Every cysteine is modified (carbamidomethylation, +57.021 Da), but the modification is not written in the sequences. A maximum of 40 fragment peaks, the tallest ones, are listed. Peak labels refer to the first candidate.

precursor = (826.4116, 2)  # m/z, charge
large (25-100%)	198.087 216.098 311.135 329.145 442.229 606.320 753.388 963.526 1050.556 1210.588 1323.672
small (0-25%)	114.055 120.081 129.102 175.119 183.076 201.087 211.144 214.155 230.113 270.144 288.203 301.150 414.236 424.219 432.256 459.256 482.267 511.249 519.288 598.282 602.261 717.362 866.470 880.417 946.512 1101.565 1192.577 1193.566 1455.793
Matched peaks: 175.119: y1; 288.203: y2; 432.256: y4; 519.288: y5; 606.320: y6; 753.388: y7; 866.470: y8; 963.526: y9; 482.267: y9++; 1050.556: y10; 1210.588: y11; 1323.672: y12; 114.055: b1; 201.087: b2; 329.145: b3; 442.229: b4; 602.261: b5; 1192.577: y11-H2O; 1193.566: y11-NH3; 717.362: y13-H2O++; 183.076: b2-H2O; 311.135: b3-H2O; 424.219: b4-H2O; 301.150: a3; 414.236: a4; 198.087: internal SQ-H2O; 211.144: internal PI; 216.098: internal SQ; 120.081: imm F
Top hit: [Acetyl]-ASQLCSPIFSSGSLR
Estimated probability: 0.99
Alternatives: none
PTMs: acetylation on the N-terminus; Molecular formula: C70H114N20O24S; Monoisotopic mass: 1650.8036 Da; Precursor mass error: +3.1 ppm; Cleavages seen: 13 of 14; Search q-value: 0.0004; Organism: Capra hircus; Stretches of unproven order: G12-S13

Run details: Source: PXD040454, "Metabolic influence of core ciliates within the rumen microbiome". The origin of the sample is Capra hircus. Sample details: material: rumen fluid. Protein cleavage by trypsin. The instrument used was Q Exactive HF.